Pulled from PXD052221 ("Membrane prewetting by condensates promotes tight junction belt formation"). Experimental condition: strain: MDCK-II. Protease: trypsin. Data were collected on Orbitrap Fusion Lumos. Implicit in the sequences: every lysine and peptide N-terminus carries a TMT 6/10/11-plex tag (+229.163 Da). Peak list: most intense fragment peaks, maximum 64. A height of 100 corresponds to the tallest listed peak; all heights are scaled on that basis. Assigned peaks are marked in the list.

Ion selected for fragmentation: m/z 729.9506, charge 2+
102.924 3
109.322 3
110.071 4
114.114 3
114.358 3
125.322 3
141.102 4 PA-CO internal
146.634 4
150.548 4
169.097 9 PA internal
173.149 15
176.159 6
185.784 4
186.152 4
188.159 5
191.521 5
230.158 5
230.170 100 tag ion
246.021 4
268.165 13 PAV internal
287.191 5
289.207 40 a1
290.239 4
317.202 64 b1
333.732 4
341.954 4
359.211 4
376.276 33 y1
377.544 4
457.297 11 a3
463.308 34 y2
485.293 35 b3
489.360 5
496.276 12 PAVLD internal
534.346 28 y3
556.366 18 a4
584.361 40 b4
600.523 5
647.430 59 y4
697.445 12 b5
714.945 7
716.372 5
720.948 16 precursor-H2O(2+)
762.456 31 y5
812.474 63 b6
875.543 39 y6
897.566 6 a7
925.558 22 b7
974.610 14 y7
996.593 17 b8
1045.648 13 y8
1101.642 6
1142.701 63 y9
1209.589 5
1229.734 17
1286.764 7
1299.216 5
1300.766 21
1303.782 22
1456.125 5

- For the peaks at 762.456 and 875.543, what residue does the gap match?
  The step is 113.087; leucine or isoleucine (L/I) has residue mass 113.084 and matches it.

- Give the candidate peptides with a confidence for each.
  SPAVLDLASK
Estimated confidence: 99%
Close rivals: -

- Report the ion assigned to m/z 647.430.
  What appears at m/z 647.430 is y4, namely the last 4 residues (LASK), charge 1+.